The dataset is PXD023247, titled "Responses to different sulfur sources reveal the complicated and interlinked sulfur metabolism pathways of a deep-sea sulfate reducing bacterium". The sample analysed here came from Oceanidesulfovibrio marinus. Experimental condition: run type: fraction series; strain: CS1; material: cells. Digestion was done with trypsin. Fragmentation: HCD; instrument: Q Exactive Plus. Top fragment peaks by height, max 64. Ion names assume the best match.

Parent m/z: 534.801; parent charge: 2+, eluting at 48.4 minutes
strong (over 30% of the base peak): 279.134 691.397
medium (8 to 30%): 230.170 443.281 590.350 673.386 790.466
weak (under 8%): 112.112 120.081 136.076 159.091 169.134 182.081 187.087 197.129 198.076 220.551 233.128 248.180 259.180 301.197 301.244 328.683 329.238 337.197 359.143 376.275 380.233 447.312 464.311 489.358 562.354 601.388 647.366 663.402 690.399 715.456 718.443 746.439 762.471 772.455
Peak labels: y2 279.134, b4 691.397, b5 790.466, b4-H2O 673.386, b3 590.350, b2 443.281, cleaved tag 230.170, b5-H2O 772.455, a5 762.471, Imm-F 120.081, b1 329.238, a4 663.402, a3 562.354, a1 301.244, y1 182.081, int VP-CO 169.134, Imm-Y 136.076, int VP 197.129
Best candidate: [TMT6plex]-VNFTVPY (near certain)
PTMs: a TMT 6/10/11-plex tag on the N-terminus
Chemical formula: C49[13C]4H78N9[15N]O13
Cleavages seen: 6 of 6
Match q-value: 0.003
Source protein: Amino acid ABC transporter substrate-binding protein (DQK91_17565, A0A6P1ZCS0)
Position in protein: 122-128
Taxon: Oceanidesulfovibrio marinus
Measured neutral mass: 1067.587 Da
Termini: one end was not made by the enzyme